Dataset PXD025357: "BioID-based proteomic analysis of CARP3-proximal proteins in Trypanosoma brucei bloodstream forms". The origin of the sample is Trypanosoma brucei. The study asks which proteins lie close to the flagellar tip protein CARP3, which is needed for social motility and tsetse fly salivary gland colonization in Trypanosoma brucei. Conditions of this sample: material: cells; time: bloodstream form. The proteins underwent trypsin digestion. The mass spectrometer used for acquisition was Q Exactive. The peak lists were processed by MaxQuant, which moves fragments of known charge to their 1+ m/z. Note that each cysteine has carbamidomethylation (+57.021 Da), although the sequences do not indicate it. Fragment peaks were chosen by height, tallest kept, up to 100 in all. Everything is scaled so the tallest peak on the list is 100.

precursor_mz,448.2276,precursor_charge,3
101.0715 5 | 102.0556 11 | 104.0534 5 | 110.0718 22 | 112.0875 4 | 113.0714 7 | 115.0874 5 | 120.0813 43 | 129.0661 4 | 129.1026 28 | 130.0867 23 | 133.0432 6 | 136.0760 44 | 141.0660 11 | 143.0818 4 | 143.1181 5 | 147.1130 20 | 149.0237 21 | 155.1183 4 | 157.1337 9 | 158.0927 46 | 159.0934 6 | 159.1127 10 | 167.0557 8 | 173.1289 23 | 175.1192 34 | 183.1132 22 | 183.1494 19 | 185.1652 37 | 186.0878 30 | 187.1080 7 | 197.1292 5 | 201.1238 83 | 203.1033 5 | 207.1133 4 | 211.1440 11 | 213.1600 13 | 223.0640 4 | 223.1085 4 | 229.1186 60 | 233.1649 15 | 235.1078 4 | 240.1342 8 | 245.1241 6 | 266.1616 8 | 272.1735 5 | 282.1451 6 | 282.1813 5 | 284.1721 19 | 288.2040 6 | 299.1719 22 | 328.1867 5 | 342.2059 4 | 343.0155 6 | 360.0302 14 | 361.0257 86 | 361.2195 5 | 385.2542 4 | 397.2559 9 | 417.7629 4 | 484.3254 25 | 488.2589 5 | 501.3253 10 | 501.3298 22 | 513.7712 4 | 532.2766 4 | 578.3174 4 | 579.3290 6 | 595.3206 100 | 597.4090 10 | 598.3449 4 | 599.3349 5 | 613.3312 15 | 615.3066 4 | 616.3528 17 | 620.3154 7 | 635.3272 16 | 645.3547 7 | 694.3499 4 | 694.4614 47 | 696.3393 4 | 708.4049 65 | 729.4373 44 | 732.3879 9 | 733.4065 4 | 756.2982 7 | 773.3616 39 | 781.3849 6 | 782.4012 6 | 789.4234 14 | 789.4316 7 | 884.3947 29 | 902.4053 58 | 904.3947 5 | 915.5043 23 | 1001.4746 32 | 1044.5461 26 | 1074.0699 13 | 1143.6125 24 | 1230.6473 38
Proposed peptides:
1. LDLVECSELHK | 0.99
Calculated mass: 1341.6599 Da | Precursor mass error: +0.8 ppm | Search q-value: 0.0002 | Protein: Small GTP-binding protein Rab7, putative (Tb08.4A8.230, D6XLJ7) | Protein positions: 124-134 | Species: Trypanosoma brucei
Interpreted peaks: [(595.3206, "y5-18"), (201.1238, "a2"), (229.1186, "b2"), (902.4053, "y7"), (773.3616, "y6"), (1001.4746, "y8"), (884.3947, "y7-18"), (129.1026, "y1-18"), (130.0867, "y1-17"), (110.0718, "imm. H"), (147.1130, "y1"), (284.1721, "y2"), (613.3312, "y5"), (102.0556, "imm. E"), (397.2559, "y3"), (266.1616, "y2-18"), (133.0432, "imm. C(cam)"), (328.1867, "int DLV"), (342.2059, "b3")]